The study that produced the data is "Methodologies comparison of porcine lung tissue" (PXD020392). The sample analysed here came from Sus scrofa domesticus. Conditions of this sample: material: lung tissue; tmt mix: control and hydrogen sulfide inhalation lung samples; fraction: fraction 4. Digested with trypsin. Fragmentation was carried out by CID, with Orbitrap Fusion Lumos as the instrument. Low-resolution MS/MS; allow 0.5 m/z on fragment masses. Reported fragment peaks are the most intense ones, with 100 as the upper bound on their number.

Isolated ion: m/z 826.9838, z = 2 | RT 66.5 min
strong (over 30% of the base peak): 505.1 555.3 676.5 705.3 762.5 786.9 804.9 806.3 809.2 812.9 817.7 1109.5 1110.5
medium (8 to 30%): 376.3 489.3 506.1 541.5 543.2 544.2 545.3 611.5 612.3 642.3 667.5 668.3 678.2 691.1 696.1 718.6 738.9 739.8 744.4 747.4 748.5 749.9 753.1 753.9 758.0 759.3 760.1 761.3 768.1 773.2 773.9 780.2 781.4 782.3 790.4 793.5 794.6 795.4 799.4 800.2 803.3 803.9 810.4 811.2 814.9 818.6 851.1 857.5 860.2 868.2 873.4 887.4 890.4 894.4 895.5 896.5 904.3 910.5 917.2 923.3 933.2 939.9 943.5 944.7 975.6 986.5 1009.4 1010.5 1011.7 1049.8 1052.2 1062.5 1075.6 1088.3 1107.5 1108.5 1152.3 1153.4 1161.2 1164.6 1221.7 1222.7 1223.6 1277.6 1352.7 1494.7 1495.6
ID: [TMT6plex]-FTLSANVSDLK[TMT6plex]
Confidence: 0.90
Mods: a TMT 6/10/11-plex tag on the N-terminus and a TMT 6/10/11-plex tag on K11
Elemental formula: C69[13C]8H127N15[15N]2O22
Theoretical neutral mass: 1651.9551 Da
Matched intensity: 8%
Backbone bonds with an ion: 5 of 10
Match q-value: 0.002
Residues the ladder does not order: F1-L3, A5-N6, V7-D9
Matched peaks:
  376.3 y1
  489.3 y2
  790.4 y5
  817.7 p-H2O++
  975.6 y7
  1062.5 y8
  1164.6 b9
  1277.6 b10